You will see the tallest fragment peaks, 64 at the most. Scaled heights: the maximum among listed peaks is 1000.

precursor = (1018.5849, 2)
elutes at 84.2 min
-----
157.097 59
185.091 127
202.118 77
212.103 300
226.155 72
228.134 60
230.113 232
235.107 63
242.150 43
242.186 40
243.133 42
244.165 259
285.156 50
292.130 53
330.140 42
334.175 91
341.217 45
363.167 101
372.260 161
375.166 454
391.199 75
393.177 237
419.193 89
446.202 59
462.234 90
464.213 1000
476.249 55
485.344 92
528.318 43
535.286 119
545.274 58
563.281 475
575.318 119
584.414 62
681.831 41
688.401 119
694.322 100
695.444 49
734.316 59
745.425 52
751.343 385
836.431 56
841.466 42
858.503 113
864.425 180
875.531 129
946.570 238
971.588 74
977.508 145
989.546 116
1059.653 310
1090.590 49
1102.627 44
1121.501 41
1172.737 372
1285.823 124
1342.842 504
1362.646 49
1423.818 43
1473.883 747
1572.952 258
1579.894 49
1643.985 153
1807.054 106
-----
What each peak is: a2 (202.118), b2-H2O (212.103), y2-H2O (226.155), int QV (228.134), b2 (230.113), int YA (235.107), int LK (242.186), y2 (244.165), int YQ (292.130), int YAV (334.175), int QVL (341.217), int AYQ (363.167), y3 (372.260), b3-H2O (375.166), int YQV (391.199), b3 (393.177), b4-H2O (446.202), int AYQV (462.234), b4 (464.213), int IAYQ (476.249), y4 (485.344), a5 (535.286), b5-H2O (545.274), b5 (563.281), y5 (584.414), b6 (694.322), y6-NH3 (695.444), b7 (751.343), a8 (836.431), y7-NH3 (858.503), b8 (864.425), y7 (875.531), y8 (946.570), b9 (977.508), y9 (1059.653), b10 (1090.590), y10 (1172.737), y11 (1285.823), y12 (1342.842), y13 (1473.883), y14 (1572.952), y15 (1643.985), y16 (1807.054)
Suggested sequence: [Carbamidomethyl]-ATYAVMGLLIAYQVLKPK
ID confidence: favoured
Precursor neutral mass: 2035.155 Da

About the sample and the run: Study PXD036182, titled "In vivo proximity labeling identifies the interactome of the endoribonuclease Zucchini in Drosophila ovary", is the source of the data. Species of origin: Drosophila melanogaster. The sample: material: ovary; genotype: transgenic Zucchini-TurboID; treatment: bait: Zucchini-TurboID; extract: streptavidin-enriched biotinylated peptides. The peptides come from proteins digested with trypsin. Instrument: Orbitrap Eclipse, HCD.